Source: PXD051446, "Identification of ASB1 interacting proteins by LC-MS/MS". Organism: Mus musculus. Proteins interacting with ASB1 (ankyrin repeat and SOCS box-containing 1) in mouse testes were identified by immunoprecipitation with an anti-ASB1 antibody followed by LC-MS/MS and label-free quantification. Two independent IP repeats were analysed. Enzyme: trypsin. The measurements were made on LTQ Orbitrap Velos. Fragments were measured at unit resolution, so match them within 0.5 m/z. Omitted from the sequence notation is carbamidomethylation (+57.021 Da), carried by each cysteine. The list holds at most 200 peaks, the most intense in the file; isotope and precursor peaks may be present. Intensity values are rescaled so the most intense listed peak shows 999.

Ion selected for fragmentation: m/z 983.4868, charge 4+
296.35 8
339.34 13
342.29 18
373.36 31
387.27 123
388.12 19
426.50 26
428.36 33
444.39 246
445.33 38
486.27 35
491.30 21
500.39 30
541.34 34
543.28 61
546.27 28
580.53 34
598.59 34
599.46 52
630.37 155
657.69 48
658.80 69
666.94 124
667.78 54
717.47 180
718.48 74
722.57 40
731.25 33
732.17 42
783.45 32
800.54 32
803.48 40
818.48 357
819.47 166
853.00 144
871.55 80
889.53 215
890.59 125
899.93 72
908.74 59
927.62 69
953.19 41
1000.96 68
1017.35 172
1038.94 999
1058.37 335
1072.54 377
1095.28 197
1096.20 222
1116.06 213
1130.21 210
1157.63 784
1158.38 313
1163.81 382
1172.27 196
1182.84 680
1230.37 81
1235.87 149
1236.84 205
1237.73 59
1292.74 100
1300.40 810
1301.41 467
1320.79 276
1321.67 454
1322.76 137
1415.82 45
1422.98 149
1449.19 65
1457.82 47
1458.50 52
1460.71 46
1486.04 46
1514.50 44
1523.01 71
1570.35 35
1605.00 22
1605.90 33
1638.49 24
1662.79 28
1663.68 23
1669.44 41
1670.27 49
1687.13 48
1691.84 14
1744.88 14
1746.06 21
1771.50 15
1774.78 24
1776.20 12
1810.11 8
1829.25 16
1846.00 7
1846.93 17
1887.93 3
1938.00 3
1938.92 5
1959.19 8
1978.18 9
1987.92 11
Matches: unassigned
Observed mass: 3929.918 Da